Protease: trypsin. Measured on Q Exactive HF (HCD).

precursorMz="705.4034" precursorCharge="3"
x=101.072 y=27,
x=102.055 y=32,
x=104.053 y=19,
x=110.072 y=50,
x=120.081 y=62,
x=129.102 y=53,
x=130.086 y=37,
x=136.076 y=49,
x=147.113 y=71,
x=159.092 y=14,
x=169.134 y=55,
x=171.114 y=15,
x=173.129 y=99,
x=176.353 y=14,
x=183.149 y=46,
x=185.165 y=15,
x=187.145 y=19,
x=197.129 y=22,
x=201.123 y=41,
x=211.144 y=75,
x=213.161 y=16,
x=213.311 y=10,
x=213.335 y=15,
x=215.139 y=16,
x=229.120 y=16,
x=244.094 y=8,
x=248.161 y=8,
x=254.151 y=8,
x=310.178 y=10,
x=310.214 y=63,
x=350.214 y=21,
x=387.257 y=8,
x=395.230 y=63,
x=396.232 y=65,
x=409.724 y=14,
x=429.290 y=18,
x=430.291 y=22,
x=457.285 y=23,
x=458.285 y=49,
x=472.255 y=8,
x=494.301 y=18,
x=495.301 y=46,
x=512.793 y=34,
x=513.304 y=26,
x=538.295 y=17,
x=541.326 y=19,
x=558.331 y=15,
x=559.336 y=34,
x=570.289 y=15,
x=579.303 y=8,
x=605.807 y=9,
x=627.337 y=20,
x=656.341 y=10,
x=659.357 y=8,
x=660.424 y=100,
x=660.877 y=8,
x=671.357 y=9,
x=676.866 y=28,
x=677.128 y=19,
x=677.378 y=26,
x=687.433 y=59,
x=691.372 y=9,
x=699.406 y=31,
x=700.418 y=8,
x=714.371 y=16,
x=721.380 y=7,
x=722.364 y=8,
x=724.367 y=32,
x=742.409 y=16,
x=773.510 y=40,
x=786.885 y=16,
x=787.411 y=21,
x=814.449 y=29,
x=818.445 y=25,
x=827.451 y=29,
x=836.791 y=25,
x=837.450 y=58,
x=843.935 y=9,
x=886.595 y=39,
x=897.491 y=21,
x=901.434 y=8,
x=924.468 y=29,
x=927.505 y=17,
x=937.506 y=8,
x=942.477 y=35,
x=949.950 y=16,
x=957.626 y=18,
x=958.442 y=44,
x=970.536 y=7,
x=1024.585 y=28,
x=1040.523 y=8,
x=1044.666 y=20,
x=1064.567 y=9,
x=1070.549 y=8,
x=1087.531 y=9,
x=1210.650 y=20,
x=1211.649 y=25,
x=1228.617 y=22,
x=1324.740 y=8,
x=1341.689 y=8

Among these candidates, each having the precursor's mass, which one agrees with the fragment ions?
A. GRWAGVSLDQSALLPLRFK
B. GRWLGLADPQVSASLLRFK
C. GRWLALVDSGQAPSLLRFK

Choice A, GRWAGVSLDQSALLPLRFK. b and y ions matched to peaks: 15 for A, 1 for B and 1 for C.

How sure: 99%
Assigned peaks: y1 (147.113), y5 (660.424), y6 (773.510), y6(2+) (387.257), y7 (886.595), y8 (957.626), y9 (1044.666), b6 (627.337), b7 (714.371), b8 (827.451), b9 (942.477), b10 (1070.549), b12 (1228.617), b13 (1341.689), b13(2+) (671.357), y1-H2O (129.102), y1-NH3 (130.086), b9-H2O (924.468), b11-H2O(2+) (570.289), b12-H2O(2+) (605.807), parent-H2O(3+) (699.406), imm. Q (101.072), imm. F (120.081), imm. W (159.092)